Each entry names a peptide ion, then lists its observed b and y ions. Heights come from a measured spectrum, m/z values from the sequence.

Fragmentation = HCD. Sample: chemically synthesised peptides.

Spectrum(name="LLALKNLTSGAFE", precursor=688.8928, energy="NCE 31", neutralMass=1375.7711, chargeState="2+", mz=[148.060,227.175,295.129,298.213,366.166,411.297,423.187,477.803,506.314,510.219,539.392,541.832,611.267,653.434,766.519,867.566,954.598,966.489,1011.620,1079.573,1082.657,1150.610], rel_int=[31,46,100,36,3,5,2,2,6,3,3,4,4,5,11,7,3,12,10,8,38,22], ion=["y1","b2","y2","b3","y3","b4","y4","b9++","b10++","y5","b5","b11++","y6","b6","b7","b8","b9","y9","b10","y10","b11","y11"])

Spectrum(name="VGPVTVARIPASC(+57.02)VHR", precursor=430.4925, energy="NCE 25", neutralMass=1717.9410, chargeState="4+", mz=[157.097,175.119,254.150,312.178,329.658,411.246,413.703,422.568,456.251,489.273,515.617,521.624,540.631,548.296,571.277,583.814,633.348,658.309,683.872,729.346,733.406,826.399], rel_int=[11,3,7,6,2,7,6,4,19,6,6,30,18,3,2,29,30,5,100,2,29,5], ion=["b2","y1","b3","y2","y5++","y3","y7++","y11+++","y12+++","y13+++","b15+++","y14+++","y15+++","y9++","y4","y10++","y11++","y5","y12++","y6","y13++","y7"])

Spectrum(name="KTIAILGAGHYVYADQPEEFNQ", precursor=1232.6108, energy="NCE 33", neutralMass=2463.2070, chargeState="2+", mz=[147.076,230.150,261.119,343.234,408.188,414.271,527.355,537.230,563.324,612.859,640.439,694.390,697.461,729.909,763.326,768.498,787.422,825.519,851.452,891.384,962.578,964.499,1029.021,1102.555,1125.641,1224.710,1387.773,1458.810,1573.837], rel_int=[53,15,65,17,22,36,61,9,25,18,40,14,12,12,100,26,34,18,31,4,46,8,7,4,57,59,22,11,7], ion=["y1","b2","y2","b3","y3","b4","b5","y4","b11++","b12++","b6","b13++","b7","b14++","y6","b8","b15++","b9","b16++","y7","b10","b18++","b19++","b20++","b11","b12","b13","b14","b15"])

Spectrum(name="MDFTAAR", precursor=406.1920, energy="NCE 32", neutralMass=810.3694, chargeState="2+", mz=[175.119,246.156,247.075,317.193,394.143,418.241,565.309,680.336], rel_int=[27,7,33,28,2,53,100,88], ion=["y1","y2","b2","y3","b3","y4","y5","y6"])

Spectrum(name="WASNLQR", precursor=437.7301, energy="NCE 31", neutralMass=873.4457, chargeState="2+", mz=[175.119,258.124,303.178,345.156,416.262,530.305,617.337,688.374], rel_int=[14,10,5,3,9,20,100,97], ion=["y1","b2","y2","b3","y3","y4","y5","y6"])

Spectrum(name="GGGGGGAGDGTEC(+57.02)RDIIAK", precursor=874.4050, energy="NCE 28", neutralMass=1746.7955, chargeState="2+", mz=[147.113,218.150,331.234,444.318,586.222,652.750,709.292,731.851,765.834,817.384,1162.589,1304.492,1334.637,1417.576,1530.660,1601.697], rel_int=[20,80,40,20,40,40,40,20,40,20,100,60,60,40,80,20], ion=["y1","y2","y3","y4","b9","b15++","b16++","y14++","b17++","y17++","y10","b15","y12","b16","b17","b18"])

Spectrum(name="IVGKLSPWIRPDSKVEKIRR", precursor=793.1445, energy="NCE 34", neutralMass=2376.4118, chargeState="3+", mz=[175.119,213.160,270.181,286.703,398.276,508.322,511.360,572.399,598.392,614.362,692.413,701.442,881.524,890.521,903.517,934.037,990.579,1015.637,1054.626,1083.137,1102.157,1132.671,1227.717,1362.789], rel_int=[100,25,7,7,16,23,18,11,7,6,5,3,15,66,7,59,56,19,7,55,7,8,4,6], ion=["y1","b2","b3","y4++","b4","y8++","b5","y4","b6","y10++","y11++","y5","b8","y14++","b16++","y15++","y16++","y8","y17++","y18++","b19++","y19++","y10","b12"])

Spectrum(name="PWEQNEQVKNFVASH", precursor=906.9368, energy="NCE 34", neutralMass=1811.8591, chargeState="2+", mz=[156.077,243.109,284.139,314.146,413.182,541.241,655.283,674.326,765.371,784.326,802.421,901.489,912.385,1011.453,1029.548,1139.548,1272.633,1400.692,1499.728,1529.734], rel_int=[100,56,53,35,19,16,7,12,4,9,19,8,10,10,3,4,9,5,3,5], ion=["y1","y2","b2","y3","b3","b4","b5","y6","y13++","b6","y7","y8","b7","b8","y9","b9","y11","y12","b12","y13"])

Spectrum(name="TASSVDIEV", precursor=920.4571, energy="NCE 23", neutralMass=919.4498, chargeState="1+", mz=[247.129,260.124,347.156,446.225,475.240,561.251,574.308,661.340,674.336,748.372,803.378], rel_int=[6,5,7,29,10,100,8,7,97,15,73], ion=["y2","b3","b4","b5","y4","b6","y5","y6","b7","y7","b8"])

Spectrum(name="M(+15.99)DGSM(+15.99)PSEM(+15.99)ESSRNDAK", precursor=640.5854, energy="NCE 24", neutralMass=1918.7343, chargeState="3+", mz=[147.113,218.150,263.070,320.091,407.123,527.235,554.159,591.756,683.799,757.317,800.833,829.343,851.803,886.857], rel_int=[2,21,19,4,5,2,8,2,100,17,15,41,17,15], ion=["y1","y2","b2","b3","b4","y9++","b5","y10++","y12++","y13++","y14++","y15++","b15++","y16++"])